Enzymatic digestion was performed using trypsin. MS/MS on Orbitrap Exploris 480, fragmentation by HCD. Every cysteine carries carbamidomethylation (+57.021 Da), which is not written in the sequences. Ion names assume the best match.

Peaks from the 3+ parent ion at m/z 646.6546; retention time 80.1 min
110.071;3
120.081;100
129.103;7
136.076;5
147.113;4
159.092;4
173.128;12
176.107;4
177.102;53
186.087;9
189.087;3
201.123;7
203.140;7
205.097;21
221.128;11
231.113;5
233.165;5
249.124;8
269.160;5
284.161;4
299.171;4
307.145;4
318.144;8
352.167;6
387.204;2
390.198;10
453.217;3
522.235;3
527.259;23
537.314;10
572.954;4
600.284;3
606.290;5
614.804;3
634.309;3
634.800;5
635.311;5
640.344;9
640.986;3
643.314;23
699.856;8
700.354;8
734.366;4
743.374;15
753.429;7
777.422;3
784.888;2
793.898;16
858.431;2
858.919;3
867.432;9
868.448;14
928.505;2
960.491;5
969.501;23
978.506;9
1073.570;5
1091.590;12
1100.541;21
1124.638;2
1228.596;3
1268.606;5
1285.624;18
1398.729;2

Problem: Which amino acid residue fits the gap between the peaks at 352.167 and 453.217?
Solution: Gap 101.050: threonine (T), residue mass 101.048.

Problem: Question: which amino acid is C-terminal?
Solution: Lysine, K.

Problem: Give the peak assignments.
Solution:
147.113  y1
390.198  y3
527.259  y4
640.344  y5
753.429  y6
868.448  y7
969.501  y8
1100.541  y9
1228.596  y10
614.804  y10 2+
1285.624  y11
643.314  y11 2+
699.856  y12 2+
743.374  y13 2+
793.898  y14 2+
867.432  y15 2+
205.097  b2
352.167  b3
453.217  b4
129.103  y1-H2O
606.290  y10-NH3 2+
1268.606  y11-NH3
634.309  y11-H2O 2+
634.800  y11-NH3 2+
734.366  y13-H2O 2+
784.888  y14-H2O 2+
858.431  y15-H2O 2+
858.919  y15-NH3 2+
522.235  b5-H2O
177.102  a2
173.128  int. SI-CO
186.087  int. GQ
189.087  int. TS
201.123  int. SI
221.128  int. FT-CO
231.113  int. FT-H2O
249.124  int. FT
299.171  int. IGQ
110.071  imm. H
120.081  imm. F
700.354  y12 2+ isotope

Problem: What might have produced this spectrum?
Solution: GFFTSIGQMTDLIHNEK, 99%

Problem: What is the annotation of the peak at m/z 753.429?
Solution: m/z 753.429 is labelled y6, which refers to the last 6 residues (LIHNEK), charge 1+.

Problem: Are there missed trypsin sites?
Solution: None were missed.